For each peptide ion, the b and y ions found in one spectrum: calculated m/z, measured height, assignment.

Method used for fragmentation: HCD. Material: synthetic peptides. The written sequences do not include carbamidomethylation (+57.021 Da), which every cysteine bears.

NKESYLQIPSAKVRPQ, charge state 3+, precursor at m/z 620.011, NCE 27
147.076 9 y1
243.145 14 b2
244.129 3 y2
314.200 1 y5^2+
368.187 4 b6^2+
372.188 12 b3
393.235 3 y7^2+
400.230 3 y3
432.217 16 b7^2+
441.761 78 y8^2+
459.220 3 b4
488.759 3 b8^2+
498.303 8 y9^2+
499.299 7 y4
562.333 6 y10^2+
618.875 8 y11^2+
622.283 10 b5
627.394 6 y5
698.431 5 y6
700.406 7 y12^2+
735.367 13 b6
743.922 35 y13^2+
785.463 9 y7
808.444 61 y14^2+
863.426 30 b7
882.516 100 y8
976.510 14 b8
995.600 7 y9
1123.658 3 y10

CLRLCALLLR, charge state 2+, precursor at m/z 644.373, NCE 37
175.119 100 y1
274.122 16 b2
288.203 10 y2
352.173 6 b5^2+
387.691 15 b6^2+
401.287 12 y3
430.223 16 b3
444.233 6 b7^2+
507.816 3 y8^2+
514.371 9 y4
585.408 17 y5
703.338 3 b5
745.439 39 y6
774.375 33 b6
858.523 53 y7
887.459 50 b7
1000.543 49 b8
1113.627 20 b9

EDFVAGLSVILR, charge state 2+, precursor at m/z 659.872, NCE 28
175.119 4 y1
245.077 23 b2
288.203 5 y2
392.145 43 b3
401.287 6 y3
491.214 12 b4
500.355 7 y4
537.837 2 y10^2+
562.251 6 b5
587.388 28 y5
619.272 2 b6
700.472 11 y6
732.356 2 b7
757.493 77 y7
828.530 100 y8
927.599 20 y9
1074.667 5 y10

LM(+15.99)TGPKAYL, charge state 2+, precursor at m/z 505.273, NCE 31
132.102 57 y1
261.127 61 b2
295.165 37 y2
322.675 2 b6^2+
362.174 12 b3
419.196 5 b4
439.726 20 b8^2+
448.731 6 y8^2+
494.297 8 y4
591.350 41 y5
644.344 7 b6
648.372 37 y6
715.381 37 b7
749.419 100 y7
878.444 27 b8
896.455 24 y8

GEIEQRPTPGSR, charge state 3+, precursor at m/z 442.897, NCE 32
175.119 6 y1
187.071 19 b2
208.616 3 y4^2+
300.155 2 b3
319.172 2 y3
385.717 7 y7^2+
416.225 17 y4
449.746 57 y8^2+
514.268 88 y9^2+
517.273 2 y5
570.810 100 y10^2+
614.326 20 y6

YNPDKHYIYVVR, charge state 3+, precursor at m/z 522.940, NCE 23
278.114 24 b2
373.256 2 y3
459.709 3 b7^2+
475.266 2 y7^2+
516.251 6 b8^2+
536.319 10 y4
539.314 7 y8^2+
596.827 2 y9^2+
645.354 100 y10^2+
649.403 6 y5
702.375 7 y11^2+
812.466 5 y6
949.525 3 y7